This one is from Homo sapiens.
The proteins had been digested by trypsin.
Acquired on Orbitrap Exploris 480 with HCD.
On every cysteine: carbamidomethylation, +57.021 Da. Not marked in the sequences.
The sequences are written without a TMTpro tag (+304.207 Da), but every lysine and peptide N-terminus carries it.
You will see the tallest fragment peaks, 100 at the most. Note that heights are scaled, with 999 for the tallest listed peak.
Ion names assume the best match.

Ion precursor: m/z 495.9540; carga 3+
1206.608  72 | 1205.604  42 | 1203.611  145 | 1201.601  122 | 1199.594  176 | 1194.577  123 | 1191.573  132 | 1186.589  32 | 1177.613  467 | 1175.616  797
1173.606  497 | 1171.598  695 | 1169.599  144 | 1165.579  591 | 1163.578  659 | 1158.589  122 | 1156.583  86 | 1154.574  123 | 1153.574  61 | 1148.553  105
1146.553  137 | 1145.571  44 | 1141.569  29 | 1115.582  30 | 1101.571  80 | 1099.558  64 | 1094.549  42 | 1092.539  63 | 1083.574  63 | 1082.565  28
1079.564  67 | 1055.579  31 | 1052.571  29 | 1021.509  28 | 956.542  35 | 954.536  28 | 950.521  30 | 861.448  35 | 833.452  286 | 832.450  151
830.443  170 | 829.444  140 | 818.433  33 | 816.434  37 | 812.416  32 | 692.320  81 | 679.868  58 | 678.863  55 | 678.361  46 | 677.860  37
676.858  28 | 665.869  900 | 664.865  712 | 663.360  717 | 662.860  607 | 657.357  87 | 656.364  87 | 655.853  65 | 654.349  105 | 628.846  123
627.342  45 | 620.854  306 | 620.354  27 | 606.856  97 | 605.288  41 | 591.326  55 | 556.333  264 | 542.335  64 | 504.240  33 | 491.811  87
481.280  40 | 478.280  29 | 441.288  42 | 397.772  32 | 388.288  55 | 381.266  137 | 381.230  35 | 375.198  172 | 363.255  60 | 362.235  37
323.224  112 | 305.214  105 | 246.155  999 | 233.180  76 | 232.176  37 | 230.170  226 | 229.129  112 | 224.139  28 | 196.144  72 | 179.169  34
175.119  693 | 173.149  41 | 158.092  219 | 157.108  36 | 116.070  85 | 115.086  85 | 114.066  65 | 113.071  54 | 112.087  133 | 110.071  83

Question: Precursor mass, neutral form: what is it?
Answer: By the relation M = (m/z − 1.00728) × 3, M is 1484.840 Da.

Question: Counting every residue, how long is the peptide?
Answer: 8 residues in total.

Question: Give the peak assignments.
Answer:
175.119 y(1) +R
246.155 y(2) +A
375.198 y(3) +E
504.240 y(4) +E
605.288 y(5) +T
692.320 y(6) +S
362.235 b(1) +G
397.772 b(2)^2+ +K
441.288 b(3)^2+ +S
491.811 b(4)^2+ +T
556.333 b(5)^2+ +E
620.854 b(6)^2+ +E
157.108 y(1)-H2O
158.092 y(1)-NH3
229.129 y(2)-NH3
112.087 immonium R-NH3
305.214 intact tag

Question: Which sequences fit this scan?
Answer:
1. GKSTEEAR: very high

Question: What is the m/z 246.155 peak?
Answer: The ion at m/z 246.155 is y(2), corresponding to the last 2 residues (AR), charge 1+.

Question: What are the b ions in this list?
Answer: b1, b2, b3, b4, b5 and b6.

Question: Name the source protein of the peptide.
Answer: Glucose-6-phosphate isomerase (GPI, P06744), residues 439 to 446.